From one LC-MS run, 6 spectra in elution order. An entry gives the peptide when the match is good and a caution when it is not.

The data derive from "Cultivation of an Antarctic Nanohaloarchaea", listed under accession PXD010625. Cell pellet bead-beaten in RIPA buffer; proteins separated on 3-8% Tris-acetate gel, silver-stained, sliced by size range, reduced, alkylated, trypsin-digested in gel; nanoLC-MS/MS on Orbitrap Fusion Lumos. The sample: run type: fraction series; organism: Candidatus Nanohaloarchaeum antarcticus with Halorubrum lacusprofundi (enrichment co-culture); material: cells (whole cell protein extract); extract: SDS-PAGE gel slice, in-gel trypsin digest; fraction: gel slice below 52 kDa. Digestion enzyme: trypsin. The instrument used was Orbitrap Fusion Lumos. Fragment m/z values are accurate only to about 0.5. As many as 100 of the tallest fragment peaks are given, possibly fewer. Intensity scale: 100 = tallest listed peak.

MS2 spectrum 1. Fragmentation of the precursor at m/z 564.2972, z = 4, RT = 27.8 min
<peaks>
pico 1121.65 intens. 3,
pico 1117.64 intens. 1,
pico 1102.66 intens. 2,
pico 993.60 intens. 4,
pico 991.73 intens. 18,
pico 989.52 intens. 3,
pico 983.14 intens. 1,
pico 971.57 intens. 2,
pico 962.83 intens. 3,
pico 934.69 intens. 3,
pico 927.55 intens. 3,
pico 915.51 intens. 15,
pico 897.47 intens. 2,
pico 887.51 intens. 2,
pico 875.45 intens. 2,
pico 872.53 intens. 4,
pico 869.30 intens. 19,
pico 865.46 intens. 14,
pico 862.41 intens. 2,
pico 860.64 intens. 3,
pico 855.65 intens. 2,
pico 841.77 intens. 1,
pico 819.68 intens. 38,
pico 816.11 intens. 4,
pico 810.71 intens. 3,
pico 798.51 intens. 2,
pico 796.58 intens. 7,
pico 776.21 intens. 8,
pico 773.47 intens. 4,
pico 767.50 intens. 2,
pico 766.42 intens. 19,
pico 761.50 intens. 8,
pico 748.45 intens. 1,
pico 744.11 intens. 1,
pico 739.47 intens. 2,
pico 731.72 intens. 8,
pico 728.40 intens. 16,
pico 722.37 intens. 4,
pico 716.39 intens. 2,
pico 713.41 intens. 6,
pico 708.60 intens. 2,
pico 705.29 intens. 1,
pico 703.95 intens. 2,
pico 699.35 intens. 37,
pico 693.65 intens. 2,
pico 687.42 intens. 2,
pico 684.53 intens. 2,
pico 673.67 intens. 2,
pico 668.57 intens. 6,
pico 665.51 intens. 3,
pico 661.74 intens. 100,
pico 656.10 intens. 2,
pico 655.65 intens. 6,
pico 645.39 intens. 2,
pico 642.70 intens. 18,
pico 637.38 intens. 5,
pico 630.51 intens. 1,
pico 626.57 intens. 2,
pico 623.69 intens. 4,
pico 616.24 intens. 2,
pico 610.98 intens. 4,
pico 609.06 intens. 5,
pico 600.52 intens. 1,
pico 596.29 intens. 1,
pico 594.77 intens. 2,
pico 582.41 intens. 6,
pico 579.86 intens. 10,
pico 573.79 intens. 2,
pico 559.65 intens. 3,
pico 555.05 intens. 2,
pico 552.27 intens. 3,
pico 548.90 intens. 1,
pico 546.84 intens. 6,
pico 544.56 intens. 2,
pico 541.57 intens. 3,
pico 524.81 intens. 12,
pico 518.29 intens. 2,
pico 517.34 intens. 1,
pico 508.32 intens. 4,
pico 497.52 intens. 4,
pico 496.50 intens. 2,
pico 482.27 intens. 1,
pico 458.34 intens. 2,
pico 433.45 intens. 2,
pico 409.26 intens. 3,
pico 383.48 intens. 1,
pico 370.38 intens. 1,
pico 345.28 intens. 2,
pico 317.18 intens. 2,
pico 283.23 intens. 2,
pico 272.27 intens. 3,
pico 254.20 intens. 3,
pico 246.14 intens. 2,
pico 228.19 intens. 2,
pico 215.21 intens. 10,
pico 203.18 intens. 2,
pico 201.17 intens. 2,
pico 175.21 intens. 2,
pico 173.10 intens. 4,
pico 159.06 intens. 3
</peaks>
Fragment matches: y3+ +HPR = 409.26, y5+ +EV = 637.38, y6+ +E = 766.42, y7+ +V = 865.46, y8+ +K = 993.60, y9+ +Q = 1121.65, y10++ +V = 610.98, y11++ +D = 668.57, y14++ +SSK = 819.68, y15++ +V = 869.30, y15+++ = 579.86, y16++ +M = 934.69, y17+++ +G = 642.70, y19+++ +LG = 699.35, y20+++ +S = 728.40, b2+ +AS = 159.06, b7+ = 616.24, y18+++ or b19+++ = 661.74, y18++ or b19++ = 991.73, y6+ M+1 = 767.50
Sequence: ASLGGMVSSKDVQKVEEVHPR via the M+1 peak
Chance of being right: 0.99

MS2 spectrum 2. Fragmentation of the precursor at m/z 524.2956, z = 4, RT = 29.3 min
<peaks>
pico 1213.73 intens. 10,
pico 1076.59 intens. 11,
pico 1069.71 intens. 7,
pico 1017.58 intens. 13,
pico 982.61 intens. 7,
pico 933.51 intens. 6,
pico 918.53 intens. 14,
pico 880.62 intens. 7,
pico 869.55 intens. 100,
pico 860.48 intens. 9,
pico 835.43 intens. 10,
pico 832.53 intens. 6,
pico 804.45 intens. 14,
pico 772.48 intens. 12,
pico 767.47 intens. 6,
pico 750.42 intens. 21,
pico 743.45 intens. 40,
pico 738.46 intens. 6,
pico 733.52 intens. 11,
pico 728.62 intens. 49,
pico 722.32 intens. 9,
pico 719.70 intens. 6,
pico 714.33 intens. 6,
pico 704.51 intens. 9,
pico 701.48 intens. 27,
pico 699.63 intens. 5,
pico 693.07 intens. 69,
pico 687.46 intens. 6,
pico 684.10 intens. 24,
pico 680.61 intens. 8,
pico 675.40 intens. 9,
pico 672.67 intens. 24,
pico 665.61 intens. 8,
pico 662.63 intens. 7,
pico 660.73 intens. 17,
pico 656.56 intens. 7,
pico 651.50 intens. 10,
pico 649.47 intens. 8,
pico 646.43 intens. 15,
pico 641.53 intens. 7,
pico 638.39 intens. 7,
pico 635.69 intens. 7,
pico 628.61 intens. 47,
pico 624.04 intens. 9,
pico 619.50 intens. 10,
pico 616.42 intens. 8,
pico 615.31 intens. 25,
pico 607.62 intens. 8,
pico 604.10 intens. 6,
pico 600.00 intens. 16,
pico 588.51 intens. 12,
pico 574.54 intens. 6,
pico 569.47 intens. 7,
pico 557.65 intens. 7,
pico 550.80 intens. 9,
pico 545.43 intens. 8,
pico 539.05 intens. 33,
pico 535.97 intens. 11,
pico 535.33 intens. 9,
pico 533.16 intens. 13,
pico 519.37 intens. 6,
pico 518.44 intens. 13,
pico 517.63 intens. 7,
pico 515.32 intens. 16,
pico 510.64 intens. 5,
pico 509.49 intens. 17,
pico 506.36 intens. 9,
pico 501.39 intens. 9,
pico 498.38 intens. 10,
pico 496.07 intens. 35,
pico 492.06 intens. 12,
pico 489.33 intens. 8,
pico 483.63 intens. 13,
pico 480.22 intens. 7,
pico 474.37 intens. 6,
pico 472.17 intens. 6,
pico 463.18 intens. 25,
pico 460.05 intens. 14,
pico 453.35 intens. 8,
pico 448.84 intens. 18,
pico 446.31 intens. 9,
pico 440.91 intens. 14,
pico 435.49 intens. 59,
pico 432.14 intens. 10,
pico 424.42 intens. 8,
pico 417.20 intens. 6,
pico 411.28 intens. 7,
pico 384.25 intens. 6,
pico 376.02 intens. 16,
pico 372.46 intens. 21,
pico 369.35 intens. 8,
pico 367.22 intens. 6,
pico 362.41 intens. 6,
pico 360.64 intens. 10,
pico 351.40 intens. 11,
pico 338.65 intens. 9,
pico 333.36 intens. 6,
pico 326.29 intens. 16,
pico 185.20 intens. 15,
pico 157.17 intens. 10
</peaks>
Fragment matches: y3+ +SAR = 333.36, y4+ +L = 446.31, y5+ +S = 533.16, y6+ +L = 646.43, y7+ +P = 743.45, y8+ +H = 880.62, y8++ = 440.91, y10+ +PV = 1076.59, y10++ = 539.05, y11++ +V = 588.51, y12++ +A = 624.04, y13++ +P = 672.67, y13+++ = 448.84, b5+ = 651.50, b5++ = 326.29, b6+ +V = 750.42, b6++ = 376.02, b7++ +P = 424.42, b8+ +A = 918.53, b8++ = 460.05, b9+ +V = 1017.58, b9++ = 509.49, b11+ +PV = 1213.73, b11++ = 607.62, y1-H2O+ = 157.17, y7++ or b10+++ = 372.46, y14++ or a6+ = 722.32
Sequence: LHERDVPAVPVHPLSLSAR via the M+1 peak
Chance of being right: 0.99

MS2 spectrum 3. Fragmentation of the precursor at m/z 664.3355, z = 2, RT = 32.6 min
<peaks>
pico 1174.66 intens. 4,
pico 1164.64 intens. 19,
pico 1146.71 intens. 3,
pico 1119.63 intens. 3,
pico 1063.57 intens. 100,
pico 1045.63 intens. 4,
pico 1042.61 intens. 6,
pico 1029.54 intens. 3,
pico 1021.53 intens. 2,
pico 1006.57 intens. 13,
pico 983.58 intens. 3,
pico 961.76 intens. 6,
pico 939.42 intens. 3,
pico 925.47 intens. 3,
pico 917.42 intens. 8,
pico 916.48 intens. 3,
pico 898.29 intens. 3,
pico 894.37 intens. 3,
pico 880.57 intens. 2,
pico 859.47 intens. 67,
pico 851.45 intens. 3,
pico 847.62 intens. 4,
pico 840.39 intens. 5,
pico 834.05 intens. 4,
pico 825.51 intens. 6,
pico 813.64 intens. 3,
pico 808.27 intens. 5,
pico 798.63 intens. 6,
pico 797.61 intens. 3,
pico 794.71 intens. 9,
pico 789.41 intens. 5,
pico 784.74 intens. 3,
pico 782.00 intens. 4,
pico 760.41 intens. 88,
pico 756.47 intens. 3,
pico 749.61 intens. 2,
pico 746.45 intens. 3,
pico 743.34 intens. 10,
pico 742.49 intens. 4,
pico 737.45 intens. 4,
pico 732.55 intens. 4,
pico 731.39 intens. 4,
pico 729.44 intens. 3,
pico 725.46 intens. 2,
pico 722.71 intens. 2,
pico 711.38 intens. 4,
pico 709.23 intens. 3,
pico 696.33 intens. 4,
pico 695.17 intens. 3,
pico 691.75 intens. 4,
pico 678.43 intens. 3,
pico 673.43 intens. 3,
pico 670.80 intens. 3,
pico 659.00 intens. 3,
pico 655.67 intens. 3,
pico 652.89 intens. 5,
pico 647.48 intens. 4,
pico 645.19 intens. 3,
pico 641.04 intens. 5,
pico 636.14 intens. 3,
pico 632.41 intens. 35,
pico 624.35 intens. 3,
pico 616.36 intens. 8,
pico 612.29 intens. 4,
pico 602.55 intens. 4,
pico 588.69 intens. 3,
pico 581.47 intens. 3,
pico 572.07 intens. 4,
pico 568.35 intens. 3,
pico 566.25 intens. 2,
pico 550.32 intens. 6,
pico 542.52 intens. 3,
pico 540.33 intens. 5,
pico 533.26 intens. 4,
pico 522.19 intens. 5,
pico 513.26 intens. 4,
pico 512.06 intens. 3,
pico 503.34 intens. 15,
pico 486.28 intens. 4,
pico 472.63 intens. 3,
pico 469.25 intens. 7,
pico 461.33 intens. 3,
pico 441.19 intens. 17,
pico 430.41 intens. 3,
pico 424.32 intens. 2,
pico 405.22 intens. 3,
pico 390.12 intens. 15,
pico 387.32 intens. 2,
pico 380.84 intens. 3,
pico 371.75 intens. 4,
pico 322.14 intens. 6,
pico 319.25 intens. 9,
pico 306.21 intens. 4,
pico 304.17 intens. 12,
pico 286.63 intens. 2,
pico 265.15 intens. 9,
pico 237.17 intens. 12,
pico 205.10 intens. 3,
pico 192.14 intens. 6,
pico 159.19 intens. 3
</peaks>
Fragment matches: none
Sequence: none found

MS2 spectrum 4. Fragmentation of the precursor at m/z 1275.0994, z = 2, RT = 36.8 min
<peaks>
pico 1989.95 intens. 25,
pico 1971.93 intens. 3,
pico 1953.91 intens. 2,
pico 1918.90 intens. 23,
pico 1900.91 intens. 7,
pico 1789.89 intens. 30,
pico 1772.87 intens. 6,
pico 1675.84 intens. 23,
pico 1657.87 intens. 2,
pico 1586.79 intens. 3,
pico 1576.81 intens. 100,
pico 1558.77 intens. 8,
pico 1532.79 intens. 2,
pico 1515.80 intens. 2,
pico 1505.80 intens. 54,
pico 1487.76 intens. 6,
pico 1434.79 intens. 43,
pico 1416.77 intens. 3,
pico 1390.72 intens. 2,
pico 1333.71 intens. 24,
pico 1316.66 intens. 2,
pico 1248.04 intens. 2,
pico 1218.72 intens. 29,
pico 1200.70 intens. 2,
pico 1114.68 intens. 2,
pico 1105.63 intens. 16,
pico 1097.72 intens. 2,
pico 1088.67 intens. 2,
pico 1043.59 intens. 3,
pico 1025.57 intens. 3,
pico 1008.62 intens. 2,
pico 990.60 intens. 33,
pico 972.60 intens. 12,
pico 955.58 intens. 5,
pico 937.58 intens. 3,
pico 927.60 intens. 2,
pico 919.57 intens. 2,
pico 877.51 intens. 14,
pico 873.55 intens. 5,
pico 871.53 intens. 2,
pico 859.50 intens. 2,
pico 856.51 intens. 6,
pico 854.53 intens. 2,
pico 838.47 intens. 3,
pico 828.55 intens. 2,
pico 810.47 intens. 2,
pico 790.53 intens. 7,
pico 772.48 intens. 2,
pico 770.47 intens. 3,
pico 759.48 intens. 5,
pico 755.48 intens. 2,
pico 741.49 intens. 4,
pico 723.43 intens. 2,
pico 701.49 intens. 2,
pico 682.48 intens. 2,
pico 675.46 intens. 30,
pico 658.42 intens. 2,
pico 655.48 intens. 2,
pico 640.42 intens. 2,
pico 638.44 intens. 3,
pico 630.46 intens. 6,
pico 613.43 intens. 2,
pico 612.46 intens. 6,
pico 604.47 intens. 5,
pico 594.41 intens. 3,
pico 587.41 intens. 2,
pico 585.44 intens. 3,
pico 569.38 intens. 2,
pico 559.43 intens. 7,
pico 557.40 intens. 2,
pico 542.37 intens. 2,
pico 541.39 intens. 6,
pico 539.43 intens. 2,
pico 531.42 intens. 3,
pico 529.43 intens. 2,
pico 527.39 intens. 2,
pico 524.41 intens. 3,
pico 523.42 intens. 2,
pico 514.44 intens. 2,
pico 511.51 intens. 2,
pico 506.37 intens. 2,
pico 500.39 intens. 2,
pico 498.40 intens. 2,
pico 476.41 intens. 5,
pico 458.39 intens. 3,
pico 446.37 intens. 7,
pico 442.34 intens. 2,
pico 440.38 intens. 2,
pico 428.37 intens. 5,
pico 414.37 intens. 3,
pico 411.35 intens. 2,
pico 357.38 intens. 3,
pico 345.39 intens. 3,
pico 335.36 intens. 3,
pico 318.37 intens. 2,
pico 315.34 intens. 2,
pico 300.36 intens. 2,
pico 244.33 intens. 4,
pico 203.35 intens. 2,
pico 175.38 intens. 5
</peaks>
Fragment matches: y3+ +WDR = 476.41, y4+ +Q = 604.47, y5+ +A = 675.46, y6+ +D = 790.53, y7+ +S = 877.51, y8+ +L = 990.60, y9+ +D = 1105.63, y10+ +L = 1218.72, y11+ +D = 1333.71, y12+ +T = 1434.79, y13+ +A = 1505.80, y14+ +A = 1576.81, y15+ +V = 1675.84, y15++ = 838.47, y16+ +N = 1789.89, y17+ +E = 1918.90, y18+ +A = 1989.95, b2+ +TT = 203.35, b4+ +DQ = 446.37, b5+ +L = 559.43, b6+ +A = 630.46, b7+ +E = 759.48, b8+ +N = 873.55, b9+ +V = 972.60, b10+ +A = 1043.59, b11+ +A = 1114.68, b15+ = 1558.77, y3-H2O+ = 458.39, y6-H2O+ = 772.48, y9-NH3+ = 1088.67, y10-H2O+ = 1200.70, y11-NH3+ = 1316.66, y12-H2O+ = 1416.77, y13-H2O+ = 1487.76, y15-H2O+ = 1657.87, y16-NH3+ = 1772.87, y17-H2O+ = 1900.91, b4-H2O+ = 428.37, b5-H2O+ = 541.39, b6-H2O+ = 612.46, b7-H2O+ = 741.49, b8-NH3+ = 856.51, b9-NH3+ = 955.58, b10-H2O+ = 1025.57, a5+ = 531.42
Sequence: TTDQLAENVAATDLDLSDAQWDR via the M+1 peak
Chance of being right: 0.99

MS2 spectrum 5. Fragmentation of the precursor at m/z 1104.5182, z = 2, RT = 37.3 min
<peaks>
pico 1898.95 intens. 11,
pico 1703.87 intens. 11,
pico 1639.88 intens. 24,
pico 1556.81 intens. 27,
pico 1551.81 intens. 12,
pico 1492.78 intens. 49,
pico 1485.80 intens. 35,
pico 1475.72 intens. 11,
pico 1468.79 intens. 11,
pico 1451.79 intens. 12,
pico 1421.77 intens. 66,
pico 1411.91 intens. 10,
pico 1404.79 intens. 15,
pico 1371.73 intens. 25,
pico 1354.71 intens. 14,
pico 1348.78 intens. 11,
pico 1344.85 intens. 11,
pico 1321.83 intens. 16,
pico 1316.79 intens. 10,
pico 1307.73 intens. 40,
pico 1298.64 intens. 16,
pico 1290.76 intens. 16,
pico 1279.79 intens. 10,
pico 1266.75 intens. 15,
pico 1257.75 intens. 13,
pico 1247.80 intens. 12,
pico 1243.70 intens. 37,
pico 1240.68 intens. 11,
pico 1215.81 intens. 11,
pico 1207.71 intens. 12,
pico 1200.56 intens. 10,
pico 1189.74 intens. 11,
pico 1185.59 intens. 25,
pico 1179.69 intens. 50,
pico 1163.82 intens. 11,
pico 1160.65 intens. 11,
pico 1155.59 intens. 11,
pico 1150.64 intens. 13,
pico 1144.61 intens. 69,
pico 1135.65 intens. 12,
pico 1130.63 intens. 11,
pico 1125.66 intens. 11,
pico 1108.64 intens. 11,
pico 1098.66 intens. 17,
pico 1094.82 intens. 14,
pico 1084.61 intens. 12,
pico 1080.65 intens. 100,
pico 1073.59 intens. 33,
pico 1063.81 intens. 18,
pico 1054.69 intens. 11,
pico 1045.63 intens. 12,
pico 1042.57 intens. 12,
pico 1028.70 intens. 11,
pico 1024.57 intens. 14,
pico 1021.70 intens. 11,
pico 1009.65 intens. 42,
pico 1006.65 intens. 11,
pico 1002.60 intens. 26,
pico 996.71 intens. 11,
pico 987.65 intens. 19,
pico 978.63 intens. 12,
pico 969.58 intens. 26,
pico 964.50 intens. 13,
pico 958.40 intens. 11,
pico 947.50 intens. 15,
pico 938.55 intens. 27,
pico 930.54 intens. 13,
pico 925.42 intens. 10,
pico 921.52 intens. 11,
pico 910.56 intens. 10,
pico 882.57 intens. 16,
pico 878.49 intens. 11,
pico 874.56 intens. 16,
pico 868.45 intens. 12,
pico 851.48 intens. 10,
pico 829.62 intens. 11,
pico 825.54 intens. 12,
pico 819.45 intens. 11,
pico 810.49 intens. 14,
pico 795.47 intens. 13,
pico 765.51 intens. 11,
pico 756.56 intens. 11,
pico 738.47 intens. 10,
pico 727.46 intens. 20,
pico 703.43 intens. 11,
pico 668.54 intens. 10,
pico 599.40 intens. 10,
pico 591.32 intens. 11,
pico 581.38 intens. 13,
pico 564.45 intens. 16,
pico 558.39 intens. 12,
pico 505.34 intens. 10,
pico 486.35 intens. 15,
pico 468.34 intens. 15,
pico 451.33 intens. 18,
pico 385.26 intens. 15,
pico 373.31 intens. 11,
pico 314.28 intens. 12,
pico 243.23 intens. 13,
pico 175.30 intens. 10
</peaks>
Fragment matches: y1+ +R = 175.30, y3+ +FE = 451.33, y4+ +L = 564.45, y5+ +Y = 727.46, y6+ +M[Oxidation] = 874.56, y7+ +Q = 1002.60, y8+ +A = 1073.59, y9+ +A = 1144.61, y10+ +V = 1243.70, y11+ +Q = 1371.73, y12+ +N = 1485.80, y13+ +A = 1556.81, y14+ +F = 1703.87, b9+ = 964.50, y11-NH3+ = 1354.71, y12-NH3+ = 1468.79, b5-H2O+ = 486.35, b8-NH3+ = 819.45, b9-NH3+ = 947.50, b10-H2O+ = 1045.63
Sequence: IMDGSFANQVAAQM[Oxidation]YLFER via the M+1 peak
Chance of being right: 0.99

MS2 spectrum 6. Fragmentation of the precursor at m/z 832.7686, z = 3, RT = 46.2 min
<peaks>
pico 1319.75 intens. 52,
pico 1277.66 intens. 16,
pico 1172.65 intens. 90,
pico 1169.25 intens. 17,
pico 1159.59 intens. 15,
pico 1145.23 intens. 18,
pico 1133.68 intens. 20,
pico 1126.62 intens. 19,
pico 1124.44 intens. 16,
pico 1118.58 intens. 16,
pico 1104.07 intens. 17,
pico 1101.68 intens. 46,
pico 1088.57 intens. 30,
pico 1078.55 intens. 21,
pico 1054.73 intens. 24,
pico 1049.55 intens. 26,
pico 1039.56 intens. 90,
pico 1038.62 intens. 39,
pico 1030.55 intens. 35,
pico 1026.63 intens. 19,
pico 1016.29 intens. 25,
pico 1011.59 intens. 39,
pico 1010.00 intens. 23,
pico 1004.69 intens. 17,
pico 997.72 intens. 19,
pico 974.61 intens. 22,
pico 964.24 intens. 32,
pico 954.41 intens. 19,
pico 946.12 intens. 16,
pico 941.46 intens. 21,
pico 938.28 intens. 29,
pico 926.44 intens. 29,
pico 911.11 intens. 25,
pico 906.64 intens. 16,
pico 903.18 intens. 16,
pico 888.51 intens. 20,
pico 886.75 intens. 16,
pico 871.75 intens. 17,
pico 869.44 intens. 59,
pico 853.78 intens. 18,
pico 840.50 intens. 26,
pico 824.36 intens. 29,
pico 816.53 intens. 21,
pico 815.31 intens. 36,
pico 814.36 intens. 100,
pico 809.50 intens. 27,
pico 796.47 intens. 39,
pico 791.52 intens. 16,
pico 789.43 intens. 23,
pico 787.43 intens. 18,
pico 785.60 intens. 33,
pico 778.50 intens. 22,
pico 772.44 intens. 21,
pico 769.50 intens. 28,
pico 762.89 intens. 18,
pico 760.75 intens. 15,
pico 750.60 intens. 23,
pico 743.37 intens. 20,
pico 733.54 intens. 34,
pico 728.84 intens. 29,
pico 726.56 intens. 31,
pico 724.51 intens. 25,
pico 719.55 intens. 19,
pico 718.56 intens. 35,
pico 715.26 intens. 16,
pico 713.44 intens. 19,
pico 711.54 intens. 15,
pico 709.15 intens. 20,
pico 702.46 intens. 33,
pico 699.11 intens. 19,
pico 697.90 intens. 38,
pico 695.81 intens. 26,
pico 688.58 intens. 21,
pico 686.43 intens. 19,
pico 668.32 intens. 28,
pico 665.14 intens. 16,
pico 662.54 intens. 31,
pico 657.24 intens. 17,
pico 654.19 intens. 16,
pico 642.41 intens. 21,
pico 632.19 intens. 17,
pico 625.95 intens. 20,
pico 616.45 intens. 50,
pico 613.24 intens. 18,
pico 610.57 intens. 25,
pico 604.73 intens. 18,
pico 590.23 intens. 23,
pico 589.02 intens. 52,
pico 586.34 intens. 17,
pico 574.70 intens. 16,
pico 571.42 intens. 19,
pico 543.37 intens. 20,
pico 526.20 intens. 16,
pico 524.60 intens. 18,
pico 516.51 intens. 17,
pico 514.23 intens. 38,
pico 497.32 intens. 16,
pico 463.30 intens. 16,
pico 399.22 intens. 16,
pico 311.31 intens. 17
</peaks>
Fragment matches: y6+ = 702.46, y9+ +TVQ = 1030.55, y10+ +A = 1101.68, y11+ +A = 1172.65, y12+ +F = 1319.75, y13++ +H = 728.84, y14++ +I = 785.60, b3+ +RIE = 399.22, b4+ +D = 514.23, b8+ = 926.44, b9+ +I = 1039.56, b10++ +H = 589.02, b11++ +F = 662.54, b12++ +A = 697.90, b13++ +A = 733.54, b18++ = 1026.63, b10-NH3+ = 1159.59
Sequence: RIEDPDVTIHFAATVQEEVGIR via the M+1 peak
Chance of being right: 0.99